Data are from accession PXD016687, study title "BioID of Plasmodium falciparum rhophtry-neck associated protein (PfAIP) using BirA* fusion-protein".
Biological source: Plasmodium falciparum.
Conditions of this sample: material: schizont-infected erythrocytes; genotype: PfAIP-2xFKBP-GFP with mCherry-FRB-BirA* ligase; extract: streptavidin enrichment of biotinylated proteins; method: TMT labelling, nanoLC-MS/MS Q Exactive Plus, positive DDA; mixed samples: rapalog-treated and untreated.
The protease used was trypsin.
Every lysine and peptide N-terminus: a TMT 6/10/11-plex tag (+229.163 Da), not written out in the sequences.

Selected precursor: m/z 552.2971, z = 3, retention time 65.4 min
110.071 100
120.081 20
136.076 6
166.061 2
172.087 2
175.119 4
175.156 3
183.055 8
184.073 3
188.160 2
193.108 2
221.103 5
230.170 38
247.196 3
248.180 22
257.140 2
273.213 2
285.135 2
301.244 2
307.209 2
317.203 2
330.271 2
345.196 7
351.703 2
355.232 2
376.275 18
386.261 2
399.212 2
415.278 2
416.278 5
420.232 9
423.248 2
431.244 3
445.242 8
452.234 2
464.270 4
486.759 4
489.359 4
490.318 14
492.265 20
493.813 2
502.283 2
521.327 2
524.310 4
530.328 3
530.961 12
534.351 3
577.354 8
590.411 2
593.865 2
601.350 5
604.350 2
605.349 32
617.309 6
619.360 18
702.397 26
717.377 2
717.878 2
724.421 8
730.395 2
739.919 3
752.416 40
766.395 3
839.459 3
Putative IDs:
  DFIFHM[Oxidation]ENK (0.99)
Modified residues: oxidation on M6
Formula: C70[13C]8H117N15[15N]2O20S
Calculated mass: 1653.8591 Da
Explained intensity: 76%
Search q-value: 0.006
Protein: D13 (D13, Q868T2)
Protein positions: 621-629
Protein's organism: Plasmodium falciparum
Stretches of unproven order: none
Ion assignments: y1 +K = 376.275, y2 +N = 490.318, y3 +E = 619.360, y4 +M[Oxidation] = 766.395, y5^2 +H = 452.234, b1 +D = 345.196, b2 +F = 492.265, b3 +I = 605.349, b4 +F = 752.416, b5^2 +H = 445.242, y3-18 = 601.350, y4-64 = 702.397, y5-64 = 839.459, y5-64^2 = 420.232, a1 = 317.203, a2 = 464.270, a3 = 577.354, a4 = 724.421, precursor-64^3 = 530.961, int. FH-28 = 257.140, int. FH = 285.135, imm H = 110.071, imm F = 120.081, intact tag = 230.170